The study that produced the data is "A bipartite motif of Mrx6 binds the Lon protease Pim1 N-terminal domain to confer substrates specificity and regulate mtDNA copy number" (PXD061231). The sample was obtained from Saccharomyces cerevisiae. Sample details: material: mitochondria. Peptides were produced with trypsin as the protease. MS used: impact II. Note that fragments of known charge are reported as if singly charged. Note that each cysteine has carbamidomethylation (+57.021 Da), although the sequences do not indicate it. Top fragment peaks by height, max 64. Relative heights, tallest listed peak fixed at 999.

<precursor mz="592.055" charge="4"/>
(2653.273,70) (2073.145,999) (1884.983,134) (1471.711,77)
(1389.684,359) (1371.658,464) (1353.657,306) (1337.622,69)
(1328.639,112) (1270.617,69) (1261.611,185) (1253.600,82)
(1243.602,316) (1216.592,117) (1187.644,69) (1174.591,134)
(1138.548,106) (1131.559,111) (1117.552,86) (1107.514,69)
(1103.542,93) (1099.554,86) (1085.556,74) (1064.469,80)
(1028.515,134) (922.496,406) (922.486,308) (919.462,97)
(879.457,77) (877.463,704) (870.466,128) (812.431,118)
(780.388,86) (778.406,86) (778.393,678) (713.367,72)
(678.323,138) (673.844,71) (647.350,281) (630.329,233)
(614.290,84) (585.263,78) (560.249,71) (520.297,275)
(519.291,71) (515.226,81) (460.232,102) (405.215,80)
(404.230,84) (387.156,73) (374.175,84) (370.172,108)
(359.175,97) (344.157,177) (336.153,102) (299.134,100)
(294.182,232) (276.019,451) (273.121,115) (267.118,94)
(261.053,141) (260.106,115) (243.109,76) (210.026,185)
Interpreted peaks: 877.463: y7, 778.393: y6, 1371.658: b14-H2O, 1389.684: b14, 647.350: y5, 630.329: y5-NH3, 294.182: y2, 344.157: b4, 1174.591: b12, 273.121: internal TGN, 370.172: internal NPTG, 336.153: internal TSF, 460.232: b9^2, 359.175: internal VMQ, 919.462: b9, 1117.552: b11, 1099.554: b11-H2O, 404.230: y3-H2O, 405.215: y3-NH3, 1471.711: b15-NH3, 243.109: b3, 560.249: b6-H2O, 519.291: y4, 1270.617: b13-H2O
Proposed peptides:
  GANTSFVKNPTGNTVVMQPQFK (near certain)
Mods: none; Molecular formula: C104H165N29O32S; Bonds covered: 11 of 21; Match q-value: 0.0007; Protein: Small ribosomal subunit protein mS46 (RSM28, Q03430); Protein positions: 103-124; Taxon: Saccharomyces cerevisiae; Precursor neutral mass: 2364.191 Da